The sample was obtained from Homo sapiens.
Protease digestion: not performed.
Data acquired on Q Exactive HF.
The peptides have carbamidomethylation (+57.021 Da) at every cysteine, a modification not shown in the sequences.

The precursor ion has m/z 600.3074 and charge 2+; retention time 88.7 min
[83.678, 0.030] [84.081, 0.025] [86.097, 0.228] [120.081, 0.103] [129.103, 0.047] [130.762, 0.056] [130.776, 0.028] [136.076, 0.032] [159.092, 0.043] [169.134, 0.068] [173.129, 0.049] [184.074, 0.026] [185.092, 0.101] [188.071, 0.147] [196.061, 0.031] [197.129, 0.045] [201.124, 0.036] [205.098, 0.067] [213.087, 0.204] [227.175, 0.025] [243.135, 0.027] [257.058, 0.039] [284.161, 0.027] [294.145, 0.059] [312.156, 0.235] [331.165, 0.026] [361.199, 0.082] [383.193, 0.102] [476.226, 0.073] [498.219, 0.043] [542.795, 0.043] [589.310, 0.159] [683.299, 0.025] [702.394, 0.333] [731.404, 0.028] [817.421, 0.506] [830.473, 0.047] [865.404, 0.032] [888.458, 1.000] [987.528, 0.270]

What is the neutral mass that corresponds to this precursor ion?
From (m/z − 1.00728) × 2 we get 1198.600 Da.

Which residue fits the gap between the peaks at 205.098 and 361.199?
The two peaks differ by 156.101; this matches arginine (R), residue mass 156.101.

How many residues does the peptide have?
A total of 10 residues.

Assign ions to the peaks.
mz,ion
86.10,imm L/I
159.09,imm W
169.13,internal PV-CO
185.09,a2
197.13,internal PV
205.10,y1
213.09,b2
227.18,internal LL
284.16,a3
294.15,b3-H2O
312.16,b3
361.20,y2
383.19,b4
476.23,y3
498.22,b5
542.80,y9++
589.31,y4
702.39,y5
817.42,y6
888.46,y7
987.53,y8

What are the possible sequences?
{"DPVADLLDRW": "99%"}

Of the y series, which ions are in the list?
y1, y2, y3, y4, y5, y6, y7, y8 and y9.

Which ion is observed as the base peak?
m/z 888.458 is assigned as y7, that is, the last 7 residues (ADLLDRW), charge 1+.

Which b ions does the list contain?
b2, b3, b4 and b5.

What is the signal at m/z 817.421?
You are looking at y6 at m/z 817.421, which corresponds to the last 6 residues (DLLDRW), charge 1+.